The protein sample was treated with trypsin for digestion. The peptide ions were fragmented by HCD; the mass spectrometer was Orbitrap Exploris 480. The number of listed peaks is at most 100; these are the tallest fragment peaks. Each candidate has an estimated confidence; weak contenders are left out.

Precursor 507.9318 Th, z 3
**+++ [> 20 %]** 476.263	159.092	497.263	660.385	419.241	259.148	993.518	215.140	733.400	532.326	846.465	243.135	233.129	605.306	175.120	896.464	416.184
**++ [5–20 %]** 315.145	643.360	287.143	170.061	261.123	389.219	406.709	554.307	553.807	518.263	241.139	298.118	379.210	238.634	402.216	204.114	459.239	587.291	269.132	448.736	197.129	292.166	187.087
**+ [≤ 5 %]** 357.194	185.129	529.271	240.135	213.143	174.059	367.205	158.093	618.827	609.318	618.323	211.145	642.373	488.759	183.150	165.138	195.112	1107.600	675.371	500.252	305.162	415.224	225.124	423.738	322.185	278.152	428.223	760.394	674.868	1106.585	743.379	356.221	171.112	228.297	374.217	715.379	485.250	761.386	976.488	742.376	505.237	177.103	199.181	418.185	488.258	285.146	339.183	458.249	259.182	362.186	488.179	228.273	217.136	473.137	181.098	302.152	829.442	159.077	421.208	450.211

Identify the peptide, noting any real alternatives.
[+42.0106]-MIELPYKEPGFR (85%)

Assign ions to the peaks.
y(1)-NH3 = 158.093; b(1) = 174.059; y(1) = 175.120; internal-LP-CO = 183.150; internal-LP = 211.145; internal-IE-CO = 215.140; internal-IE-H2O = 225.124; internal-PY-CO = 233.129; y(4)++ = 238.634; internal-IE = 243.135; a(2) = 259.148; internal-PY = 261.123; b(2)-H2O = 269.132; b(2) = 287.143; internal-YK = 292.166; internal-PGF = 302.152; y(2)-NH3 = 305.162; y(2) = 322.185; internal-IEL = 356.221; y(3)-NH3 = 362.186; y(6)++ = 367.205; y(3) = 379.210; internal-PYK = 389.219; b(3) = 416.184; internal-YKE = 421.208; y(7)++ = 448.736; y(4)-H2O = 458.249; y(4) = 476.263; y(8)-H2O++ = 488.258; y(8)++ = 497.263; internal-PYKE = 518.263; b(4) = 529.271; y(9)++ = 553.807; y(9)++ 13C = 554.307; y(5)-H2O = 587.291; y(5) = 605.306; y(10)-H2O++ = 609.318; y(10)++ = 618.323; y(10)++ 13C = 618.827; y(11)++ = 674.868; y(11)++ 13C = 675.371; y(6) = 733.400; y(7) = 896.464; y(8)-NH3 = 976.488; y(8) = 993.518

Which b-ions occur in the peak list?
b1, b2, b3 and b4.

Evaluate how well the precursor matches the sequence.
m/z (calc) = 507.9305; error = +2.5 ppm.

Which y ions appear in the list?
y1, y2, y3, y4, y5, y6, y7, y8, y9, y10 and y11.